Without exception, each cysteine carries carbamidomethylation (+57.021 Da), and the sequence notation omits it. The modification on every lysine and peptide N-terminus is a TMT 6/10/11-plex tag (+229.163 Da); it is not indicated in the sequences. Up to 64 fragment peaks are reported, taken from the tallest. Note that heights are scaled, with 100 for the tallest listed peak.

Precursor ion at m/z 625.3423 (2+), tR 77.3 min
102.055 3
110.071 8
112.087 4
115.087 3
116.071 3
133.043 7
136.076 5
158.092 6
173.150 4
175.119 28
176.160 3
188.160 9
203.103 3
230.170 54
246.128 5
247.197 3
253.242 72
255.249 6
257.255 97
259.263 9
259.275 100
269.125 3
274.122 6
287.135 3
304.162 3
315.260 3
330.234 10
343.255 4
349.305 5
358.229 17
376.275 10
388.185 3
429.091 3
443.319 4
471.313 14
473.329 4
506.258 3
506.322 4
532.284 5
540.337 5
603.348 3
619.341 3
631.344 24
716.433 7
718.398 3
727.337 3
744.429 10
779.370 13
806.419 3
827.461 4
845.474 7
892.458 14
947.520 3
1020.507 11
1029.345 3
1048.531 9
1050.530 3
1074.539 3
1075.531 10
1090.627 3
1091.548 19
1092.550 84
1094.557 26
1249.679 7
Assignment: QICITTER - 0.99
Modifications: only the fixed ones | Monoisotopic mass: 1248.6699 Da | Matched intensity: 31% | Backbone bonds with an ion: 7 of 7 | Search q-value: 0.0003 | Source protein: Cilia- and flagella-associated protein 43 (MGAL_10B058930, A0A8B6DYY6) | Position in protein: 155-162 | Species: Mytilus galloprovincialis | Neutral mass: 1248.670 Da | Order taken from the database: none
Annotated peaks: cleaved tag = 230.170, y1 = 175.119, b3 = 631.344, b1 = 358.229, y7 = 892.458, b2 = 471.313, y6 = 779.370, b4 = 744.429, a1 = 330.234, b5 = 845.474, imm(C(cam)) = 133.043, a4 = 716.433, prec = 1249.679, y1-NH3 = 158.092, a2 = 443.319, b5-H2O = 827.461, imm(R-NH3) = 112.087, y2 = 304.162, y4 = 506.258, y3-NH3 = 388.185, y2-NH3 = 287.135, y5 = 619.341, a3 = 603.348, imm(E) = 102.055

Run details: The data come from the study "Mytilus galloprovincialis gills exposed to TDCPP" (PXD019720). Source species: Mytilus galloprovincialis. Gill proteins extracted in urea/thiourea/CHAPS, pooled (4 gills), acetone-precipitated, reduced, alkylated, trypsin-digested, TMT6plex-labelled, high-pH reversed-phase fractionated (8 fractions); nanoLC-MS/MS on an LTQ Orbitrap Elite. Sample details: run type: fraction series; material: gills; mixed conditions: control, solvent control (acetone) and TDCPP 10 µg/L at 7 and 28 days; extract: high pH reversed-phase peptide fraction; fraction: fraction 4. The digesting enzyme was trypsin. The data come from LTQ Orbitrap Elite.